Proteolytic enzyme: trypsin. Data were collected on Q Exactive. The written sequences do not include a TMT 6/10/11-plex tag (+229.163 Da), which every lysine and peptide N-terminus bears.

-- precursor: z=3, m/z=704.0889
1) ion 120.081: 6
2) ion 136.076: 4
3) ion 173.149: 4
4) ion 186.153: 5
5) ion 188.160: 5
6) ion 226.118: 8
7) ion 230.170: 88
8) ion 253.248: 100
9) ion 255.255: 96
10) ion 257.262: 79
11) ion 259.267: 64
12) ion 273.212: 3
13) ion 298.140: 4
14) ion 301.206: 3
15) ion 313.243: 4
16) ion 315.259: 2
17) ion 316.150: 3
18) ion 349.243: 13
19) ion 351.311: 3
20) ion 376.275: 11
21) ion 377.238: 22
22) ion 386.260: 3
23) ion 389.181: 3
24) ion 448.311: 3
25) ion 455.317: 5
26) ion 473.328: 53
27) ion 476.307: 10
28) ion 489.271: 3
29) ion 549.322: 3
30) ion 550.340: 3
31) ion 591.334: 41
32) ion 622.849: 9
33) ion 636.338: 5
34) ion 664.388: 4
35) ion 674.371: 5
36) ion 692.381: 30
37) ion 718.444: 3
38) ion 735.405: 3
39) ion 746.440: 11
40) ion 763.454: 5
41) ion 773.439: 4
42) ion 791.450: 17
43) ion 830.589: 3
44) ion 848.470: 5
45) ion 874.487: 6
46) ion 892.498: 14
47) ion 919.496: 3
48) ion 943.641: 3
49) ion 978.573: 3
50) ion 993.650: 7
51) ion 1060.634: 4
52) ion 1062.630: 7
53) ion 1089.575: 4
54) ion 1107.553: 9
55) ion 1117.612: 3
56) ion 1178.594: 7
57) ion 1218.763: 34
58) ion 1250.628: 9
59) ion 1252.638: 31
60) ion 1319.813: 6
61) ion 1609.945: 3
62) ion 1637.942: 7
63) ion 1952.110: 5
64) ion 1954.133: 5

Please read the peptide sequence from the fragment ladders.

The precursor at m/z 704.0889, charge 3+, has a neutral mass of 2109.245 Da.

y ladder (C-terminus first), start = water + proton (19.018):
y1 376.275: +357.257 = K(+229.16)
y2 473.328: +97.053 = P
y3 830.589: +357.261 = K(+229.16)
y4 993.650: +163.061 = Y
y6 1218.763: +225.113 = perhaps P + Q (order unknown)
y7 1319.813: +101.050 = T
Final y -> MH+: 790.44 = an unresolved gap

b series, read from the N-terminus, starting from a proton (1.007):
b1 377.238: +376.231 = F with the terminal +229.16
b2 476.307: +99.069 = V
b3 591.334: +115.027 = D
b4 692.381: +101.047 = T
b5 791.450: +99.069 = V
b6 892.498: +101.048 = T
b8 1117.612: +225.114 = perhaps P + Q (order unknown)
b10 1637.942: +520.330 = perhaps K(+229.16) + Y (order unknown)
Gap between the last b ion and the whole peptide (MH+, less water): 454.30 = perhaps K(+229.16) + P (order unknown)

Partial sequence: FVDTVT[225.114]YKPK.

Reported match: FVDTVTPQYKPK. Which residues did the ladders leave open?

225.114 Da is PQ, whose residues add up to 225.111.
The whole peptide comes to 2109.244 Da, against 2109.245 measured.

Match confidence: 0.99
Assigned peaks: F immonium at 120.08, Y immonium at 136.08, cleaved tag at 230.17, int. VDT-H2O at 298.14, int. VDT at 316.15, a1 at 349.24, y1 at 376.28, b1 at 377.24, int. PQY at 389.18, a2 at 448.31, y2-H2O at 455.32, y2 at 473.33, b2 at 476.31, b3 at 591.33, a4 at 664.39, b4-H2O at 674.37, b4 at 692.38, int. PQYK at 746.44, a5 at 763.45, b5-H2O at 773.44, b5 at 791.45, y3 at 830.59, b6-H2O at 874.49, b6 at 892.50, y4 at 993.65, b8 at 1117.61, y6 at 1218.76, y7 at 1319.81, a10 at 1609.95, b10 at 1637.94